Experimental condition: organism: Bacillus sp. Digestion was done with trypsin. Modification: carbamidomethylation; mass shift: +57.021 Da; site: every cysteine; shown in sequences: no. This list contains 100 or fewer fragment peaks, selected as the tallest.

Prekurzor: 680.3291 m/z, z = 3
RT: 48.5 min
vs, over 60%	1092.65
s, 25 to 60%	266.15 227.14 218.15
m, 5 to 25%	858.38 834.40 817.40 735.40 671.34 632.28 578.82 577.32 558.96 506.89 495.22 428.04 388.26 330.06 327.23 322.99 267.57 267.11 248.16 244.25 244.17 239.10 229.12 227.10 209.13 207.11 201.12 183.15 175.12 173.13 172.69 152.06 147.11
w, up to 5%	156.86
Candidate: DLHEHPELSFQEVETTK
Reliability: 0.90
Alternatives: none in contention
Mods: none
Chemical formula: C89H135N23O32
Calculated mass: 2037.9643 Da
Mass error: +0.5 ppm
Matched intensity: 22%
Backbone bonds with an ion: 7 of 16
Precursor neutral mass: 2037.965 Da
Order taken from the database: D1-L2, H3-E4, P6-E7, L8-E12, V13-T15
Annotated peaks:
147.11	y1
632.28	b5
858.38	b7
201.12	a2
495.22	b4
577.32	y5
817.40	y7-NH3
229.12	b2
248.16	y2